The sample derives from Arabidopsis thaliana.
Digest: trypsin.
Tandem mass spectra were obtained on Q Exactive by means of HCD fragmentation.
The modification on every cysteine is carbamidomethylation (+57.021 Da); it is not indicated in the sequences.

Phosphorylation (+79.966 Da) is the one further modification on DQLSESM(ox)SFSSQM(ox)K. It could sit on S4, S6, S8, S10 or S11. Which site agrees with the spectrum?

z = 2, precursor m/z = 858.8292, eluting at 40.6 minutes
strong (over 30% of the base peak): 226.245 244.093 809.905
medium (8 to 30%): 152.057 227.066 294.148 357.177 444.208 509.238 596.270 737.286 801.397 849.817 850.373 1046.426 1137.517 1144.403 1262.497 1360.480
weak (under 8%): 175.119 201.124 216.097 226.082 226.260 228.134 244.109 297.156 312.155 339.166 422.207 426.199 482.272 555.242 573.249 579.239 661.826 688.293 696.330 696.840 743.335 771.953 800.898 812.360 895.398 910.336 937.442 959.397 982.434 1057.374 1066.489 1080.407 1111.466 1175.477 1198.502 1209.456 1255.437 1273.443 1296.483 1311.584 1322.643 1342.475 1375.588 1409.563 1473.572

The modified residue is S8: DQLSESM(ox)S(ph)FSSQM(ox)K. Supporting ion data: y7 at 910.336 and y8 at 1057.374. Fit: S8, not S6. There is a fit between y5 at 596.270 and y6 at 743.335 and S8, and none between y5 at 596.270 and y6 at 743.335 and S10. S8, not S11, is consistent with y4 at 509.238, y5 at 596.270 and y6 at 743.335.

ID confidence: 0.99
Marked peaks: internal LS = 201.124, a2 = 216.097, b2-H2O = 226.082, b2-NH3 = 227.066, b2 = 244.093, y2 = 294.148, b3-H2O = 339.166, b3 = 357.177, y3 = 422.207, b4-H2O = 426.199, b4 = 444.208, y4 = 509.238, b5-H2O = 555.242, b5 = 573.249, y5-NH3 = 579.239, y5 = 596.270, y12-H3PO4(2+) = 688.293, y12(2+) = 737.286, y6 = 743.335, y7-H3PO4 = 812.360, p-H2O(2+) = 849.817, y7 = 910.336, y8-H3PO4 = 959.397, y9-H3PO4 = 1046.426, y8 = 1057.374, y9-CH4SO = 1080.407, y9 = 1144.403, y10-H3PO4 = 1175.477, y10-H2O = 1255.437, y11-H3PO4 = 1262.497, y10 = 1273.443, y11-CH4SO = 1296.483, y11-H2O = 1342.475, y11 = 1360.480, y12-H3PO4 = 1375.588, y12-CH4SO = 1409.563, y12 = 1473.572